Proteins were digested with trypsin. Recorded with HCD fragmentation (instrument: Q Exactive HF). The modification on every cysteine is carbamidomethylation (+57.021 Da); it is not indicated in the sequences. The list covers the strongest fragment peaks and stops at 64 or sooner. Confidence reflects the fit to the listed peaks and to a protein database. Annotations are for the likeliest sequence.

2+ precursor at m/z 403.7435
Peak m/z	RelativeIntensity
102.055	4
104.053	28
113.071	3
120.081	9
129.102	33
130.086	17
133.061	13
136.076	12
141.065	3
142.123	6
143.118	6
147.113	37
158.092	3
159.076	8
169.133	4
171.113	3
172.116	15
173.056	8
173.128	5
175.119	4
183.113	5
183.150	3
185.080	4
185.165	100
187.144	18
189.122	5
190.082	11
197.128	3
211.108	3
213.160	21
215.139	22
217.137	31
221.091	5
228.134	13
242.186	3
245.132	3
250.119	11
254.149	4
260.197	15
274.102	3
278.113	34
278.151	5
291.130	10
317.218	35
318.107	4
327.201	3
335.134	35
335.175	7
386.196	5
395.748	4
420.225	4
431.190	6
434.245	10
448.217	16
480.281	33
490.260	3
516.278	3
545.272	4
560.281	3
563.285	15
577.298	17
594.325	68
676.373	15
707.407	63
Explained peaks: 147.113: y1, 260.197: y2, 317.218: y3, 480.281: y4, 594.325: y5, 707.407: y6, 213.160: b2, 327.201: b3, 490.260: b4, 129.102: y1-H2O, 130.086: y1-NH3, 242.186: y2-H2O, 577.298: y5-NH3, 185.165: a2, 143.118: int. GL-CO, 171.113: int. GL, 221.091: int. YG, 228.134: int. LN, 250.119: int. NY-CO, 278.113: int. NY, 335.134: int. NYG, 448.217: int. LNYG, 136.076: immonium Y
Proposed sequence: VLNYGLK [99%]
Matched intensity: 65% | Bond coverage: 6 of 6 | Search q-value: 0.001 | Residues the ladder does not order: none